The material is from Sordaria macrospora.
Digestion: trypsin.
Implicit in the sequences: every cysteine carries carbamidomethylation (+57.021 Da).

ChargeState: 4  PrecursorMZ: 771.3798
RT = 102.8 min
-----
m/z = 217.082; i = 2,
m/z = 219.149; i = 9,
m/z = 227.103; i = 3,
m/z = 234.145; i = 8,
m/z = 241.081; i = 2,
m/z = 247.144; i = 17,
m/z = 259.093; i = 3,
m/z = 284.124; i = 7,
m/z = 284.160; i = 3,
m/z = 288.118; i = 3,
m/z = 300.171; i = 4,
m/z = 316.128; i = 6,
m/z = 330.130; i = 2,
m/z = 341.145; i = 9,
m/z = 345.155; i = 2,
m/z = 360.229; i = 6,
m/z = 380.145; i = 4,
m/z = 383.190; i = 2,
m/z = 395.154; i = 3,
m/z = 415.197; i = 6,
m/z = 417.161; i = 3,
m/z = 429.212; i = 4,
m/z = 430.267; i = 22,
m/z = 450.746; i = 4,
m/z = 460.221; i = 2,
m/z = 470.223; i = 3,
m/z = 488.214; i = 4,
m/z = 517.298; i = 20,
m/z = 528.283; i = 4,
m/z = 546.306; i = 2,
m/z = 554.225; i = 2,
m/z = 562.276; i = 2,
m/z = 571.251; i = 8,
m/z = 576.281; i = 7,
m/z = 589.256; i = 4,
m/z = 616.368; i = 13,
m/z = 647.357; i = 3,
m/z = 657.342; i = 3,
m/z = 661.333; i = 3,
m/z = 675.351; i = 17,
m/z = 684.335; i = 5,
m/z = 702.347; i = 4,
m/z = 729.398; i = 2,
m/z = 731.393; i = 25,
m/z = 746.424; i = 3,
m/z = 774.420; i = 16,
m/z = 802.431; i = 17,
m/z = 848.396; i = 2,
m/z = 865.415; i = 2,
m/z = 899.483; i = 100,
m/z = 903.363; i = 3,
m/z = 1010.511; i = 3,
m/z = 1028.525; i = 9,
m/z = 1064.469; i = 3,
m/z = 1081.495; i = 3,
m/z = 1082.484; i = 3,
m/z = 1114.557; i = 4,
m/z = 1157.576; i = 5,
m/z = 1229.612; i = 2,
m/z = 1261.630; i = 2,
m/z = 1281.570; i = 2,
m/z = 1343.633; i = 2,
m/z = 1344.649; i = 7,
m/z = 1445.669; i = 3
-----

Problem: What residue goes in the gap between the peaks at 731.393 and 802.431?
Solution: The peaks are 71.038 apart, matching alanine (A) with residue mass 71.037.

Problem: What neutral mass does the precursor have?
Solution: 3081.490 Da = 4 × (m/z − 1.00728).

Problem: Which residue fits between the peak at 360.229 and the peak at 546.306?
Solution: gap=186.077; residue=tryptophan (W); residue mass=186.079

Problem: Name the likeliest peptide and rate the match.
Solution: VFIWEVPENFTLYTDAEEPADVSPVSK
Confidence: 0.99

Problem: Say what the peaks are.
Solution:
y9 899.483
y7 731.393
y4 430.267
y5 517.298
y8 802.431
b2 247.144
b5 675.351
b6 774.420
y6 616.368
a2 219.149
internal-PEN 341.145
y10 1028.525
y2 234.145
internal-PAD 284.124
internal-FIWE 576.281
internal-WE 316.128
b3 360.229
internal-WEV 415.197
y11 1157.576
internal-PENFTL 702.347
internal-PENF 488.214
y6-NH3++ 300.171
internal-YTD 380.145
internal-IWE 429.212
internal-IWEV 528.283
b9 1114.557
internal-PADVS 470.223
internal-EE 259.093
a5 647.357
internal-PE 227.103
b5-H2O 657.342
a6 746.424
internal-TDA 288.118
y10-H2O 1010.511
internal-TDAE 417.161
internal-VSP 284.160
b4 546.306
y13 1343.633
internal-TD 217.082
internal-PADV 383.190
internal-AEE 330.130
internal-EE-H2O 241.081
b10 1261.630

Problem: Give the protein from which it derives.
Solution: Coronin (SMACR_02227, A0A8S8ZN49), residues 106 to 132.

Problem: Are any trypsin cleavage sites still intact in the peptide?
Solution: Missed cleavages: none.

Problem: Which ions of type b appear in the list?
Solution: b2, b3, b4, b5, b6, b9 and b10.

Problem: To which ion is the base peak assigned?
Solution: Peak at m/z 899.483, assigned y9: the last 9 residues (PADVSPVSK), charge 1+.